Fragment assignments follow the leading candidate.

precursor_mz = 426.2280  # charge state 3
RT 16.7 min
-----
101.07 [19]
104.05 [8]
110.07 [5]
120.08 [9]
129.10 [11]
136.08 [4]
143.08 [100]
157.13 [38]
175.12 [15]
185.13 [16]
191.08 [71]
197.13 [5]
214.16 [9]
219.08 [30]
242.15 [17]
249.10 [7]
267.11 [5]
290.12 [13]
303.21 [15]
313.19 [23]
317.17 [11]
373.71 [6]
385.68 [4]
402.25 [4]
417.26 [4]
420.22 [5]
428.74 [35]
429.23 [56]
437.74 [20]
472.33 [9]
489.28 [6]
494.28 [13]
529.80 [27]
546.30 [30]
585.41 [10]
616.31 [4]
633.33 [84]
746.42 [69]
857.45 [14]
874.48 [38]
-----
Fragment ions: imm. Q at 101.07 | imm. M at 104.05 | int AI-CO at 157.13 | y1 at 175.12 | int AI at 185.13 | a2 at 191.08 | int IQ-CO at 214.16 | b2 at 219.08 | int IQ at 242.15 | b3 at 290.12 | y2 at 303.21 | int AIQ at 313.19 | y6++ at 317.17 | y7++ at 373.71 | p-H2O+++ at 420.22 | y8-H2O++ at 428.74 | y8-NH3++ at 429.23 | y8++ at 437.74 | y4 at 489.28 | y9++ at 494.28 | y10++ at 529.80 | y5 at 546.30 | y6-NH3 at 616.31 | y6 at 633.33 | y7 at 746.42 | y8-NH3 at 857.45 | y8 at 874.48
Candidate sequences: {"SMAIQLSGGEKR": 0.99}
Modified residues: none
Chemical formula: C52H93N17O18S
Precursor mass error: +1.3 ppm
Share of listed intensity explained: 79%
Bonds covered: 9 of 11
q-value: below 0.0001
Protein: ABC transporter related (Amuc_0679, B2UPY1)
Species: Akkermansia muciniphila
Measured neutral mass: 1275.662 Da
Order not fixed by the main ion series: S1-M2, G9-E10

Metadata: The sample under study is from Akkermansia muciniphila ATCC BAA-835. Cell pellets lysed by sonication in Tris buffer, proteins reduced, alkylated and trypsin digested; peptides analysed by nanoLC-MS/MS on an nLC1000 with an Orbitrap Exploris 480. The sample: strain: MucT (ATCC BAA-835); material: cells; medium: basal medium; treatment: vehicle control; time: 12 h. For digestion, trypsin was used. MS/MS on Orbitrap Exploris 480, fragmentation by HCD.